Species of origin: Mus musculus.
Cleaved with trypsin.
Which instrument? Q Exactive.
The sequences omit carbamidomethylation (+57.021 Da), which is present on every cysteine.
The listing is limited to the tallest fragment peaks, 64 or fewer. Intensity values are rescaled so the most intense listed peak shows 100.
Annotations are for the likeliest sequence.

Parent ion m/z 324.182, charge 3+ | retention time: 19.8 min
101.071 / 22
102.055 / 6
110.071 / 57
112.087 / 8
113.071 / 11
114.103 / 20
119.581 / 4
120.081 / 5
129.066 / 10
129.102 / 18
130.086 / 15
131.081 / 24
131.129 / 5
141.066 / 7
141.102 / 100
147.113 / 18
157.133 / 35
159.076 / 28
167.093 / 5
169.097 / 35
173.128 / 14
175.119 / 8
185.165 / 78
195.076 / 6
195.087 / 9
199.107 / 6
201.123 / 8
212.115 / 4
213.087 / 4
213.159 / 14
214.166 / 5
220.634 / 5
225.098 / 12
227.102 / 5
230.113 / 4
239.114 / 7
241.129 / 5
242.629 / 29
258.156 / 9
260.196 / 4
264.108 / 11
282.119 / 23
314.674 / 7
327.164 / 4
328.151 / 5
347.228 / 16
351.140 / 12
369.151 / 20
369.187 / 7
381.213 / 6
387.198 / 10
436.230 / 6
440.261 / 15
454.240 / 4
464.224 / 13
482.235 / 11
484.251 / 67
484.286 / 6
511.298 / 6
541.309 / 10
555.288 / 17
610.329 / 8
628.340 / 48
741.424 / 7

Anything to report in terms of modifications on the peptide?
Modifications to report: none.

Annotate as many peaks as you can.
y_1 = 147.113, y_2 = 260.196, y_3 = 347.228, y_4 = 484.286, y_5 = 541.309, y_6 = 628.340, y_6^2 = 314.674, y_7 = 741.424, b_2 = 159.076, b_3 = 230.113, y_1-H2O = 129.102, y_1-NH3 = 130.086, y_6-H2O = 610.329, b_2-H2O = 141.066, a_2 = 131.081, internal SGH-H2O = 264.108, internal SGH = 282.119, internal SGHS = 369.151, imm. H = 110.071

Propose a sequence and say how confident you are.
#1 TGAISGHSLK (confidence 99%)

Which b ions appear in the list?
b2 and b3.

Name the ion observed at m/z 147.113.
The peak at m/z 147.113 is assigned to y_1, which represents the last residue (K), charge 1+.

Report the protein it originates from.
Plasma kallikrein (Klkb1, P26262), residues 93 to 102.